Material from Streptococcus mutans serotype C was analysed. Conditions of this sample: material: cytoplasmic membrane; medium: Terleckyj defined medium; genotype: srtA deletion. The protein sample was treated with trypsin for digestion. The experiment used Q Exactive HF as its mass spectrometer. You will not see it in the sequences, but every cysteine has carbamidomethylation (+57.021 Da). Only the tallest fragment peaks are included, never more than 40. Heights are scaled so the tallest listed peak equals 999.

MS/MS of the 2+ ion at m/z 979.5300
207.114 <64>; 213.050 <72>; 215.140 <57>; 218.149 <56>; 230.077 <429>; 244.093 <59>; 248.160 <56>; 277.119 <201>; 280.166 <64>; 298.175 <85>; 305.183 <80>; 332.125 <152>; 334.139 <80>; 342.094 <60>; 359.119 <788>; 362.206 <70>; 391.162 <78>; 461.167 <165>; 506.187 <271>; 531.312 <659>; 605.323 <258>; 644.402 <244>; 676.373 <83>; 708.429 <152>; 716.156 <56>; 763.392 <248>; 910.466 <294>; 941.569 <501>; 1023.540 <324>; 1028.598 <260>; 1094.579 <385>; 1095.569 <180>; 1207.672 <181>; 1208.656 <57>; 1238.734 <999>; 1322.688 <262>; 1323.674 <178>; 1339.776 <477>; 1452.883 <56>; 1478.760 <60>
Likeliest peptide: DNEFITPLSPSILPSVTK 99%
PTMs: none
Elemental formula: C89H144N20O29
Backbone bonds with an ion: 10 of 17
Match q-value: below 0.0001
Protein match: Branched-chain-amino-acid aminotransferase (IGS65_002285, A0AAX1K3V3)
Neutral mass: 1957.045 Da
Residues the ladder does not order: D1-N2, P7-L8, P10-I12, P14-V16, T17-K18
Interpreted peaks:
207.114 <64> n/a; 213.050 <72> b(2)-17; 215.140 <57> internal IT; 218.149 <56> n/a; 230.077 <429> b(2); 244.093 <59> internal NE; 248.160 <56> y(2); 277.119 <201> internal EF; 280.166 <64> internal PLS-18; 298.175 <85> internal PLS; 305.183 <80> n/a; 332.125 <152> n/a; 334.139 <80> n/a; 342.094 <60> b(3)-17; 359.119 <788> b(3); 362.206 <70> internal FIT; 391.162 <78> internal NEF; 461.167 <165> n/a; 506.187 <271> b(4); 531.312 <659> y(5); 605.323 <258> n/a; 644.402 <244> y(6); 676.373 <83> n/a; 708.429 <152> n/a; 716.156 <56> n/a; 763.392 <248> n/a; 910.466 <294> n/a; 941.569 <501> y(9); 1023.540 <324> n/a; 1028.598 <260> y(10); 1094.579 <385> n/a; 1095.569 <180> n/a; 1207.672 <181> n/a; 1208.656 <57> n/a; 1238.734 <999> y(12); 1322.688 <262> n/a; 1323.674 <178> n/a; 1339.776 <477> y(13); 1452.883 <56> n/a; 1478.760 <60> n/a
Another precursor seems to contribute: DSFEGVDIALFSAGGSVSAK [z=2] - y(2) 218.149, y(3) 305.183, y(7) 605.323, y(9) 763.392, y(10) 910.466, y(11) 1023.540, y(12) 1094.579, y(13) 1207.672, y(14) 1322.688